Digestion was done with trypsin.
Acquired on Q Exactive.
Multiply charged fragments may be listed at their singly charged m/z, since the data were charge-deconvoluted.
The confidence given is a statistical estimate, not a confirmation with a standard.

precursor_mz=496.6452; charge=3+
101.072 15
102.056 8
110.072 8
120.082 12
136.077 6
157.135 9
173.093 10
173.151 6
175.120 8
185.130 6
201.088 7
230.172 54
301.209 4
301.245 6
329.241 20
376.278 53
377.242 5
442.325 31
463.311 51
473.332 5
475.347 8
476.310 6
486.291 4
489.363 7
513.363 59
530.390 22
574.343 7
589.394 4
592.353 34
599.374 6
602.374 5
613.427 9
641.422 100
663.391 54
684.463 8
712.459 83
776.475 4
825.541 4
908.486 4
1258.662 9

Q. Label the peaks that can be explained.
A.
376.278: y1 +K(+229.16)
463.311: y2 +S
592.353: y3 +E
663.391: y4 +A
776.475: y5 +I
329.241: b1 +(+229.16)-V
442.325: b2 +L
513.363: b3 +A
641.422: b4 +Q
712.459: b5 +A
825.541: b6 +I
574.343: y3-H2O
301.245: a1
613.427: a4
684.463: a5
157.135: int LA-CO
173.093: int AE-CO
185.130: int LA
201.088: int AE
101.072: imm. Q
102.056: imm. E
230.172: tag ion

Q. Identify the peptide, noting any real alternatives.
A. (+229.16)-VLAQAIAESK(+229.16)
ID confidence: 99%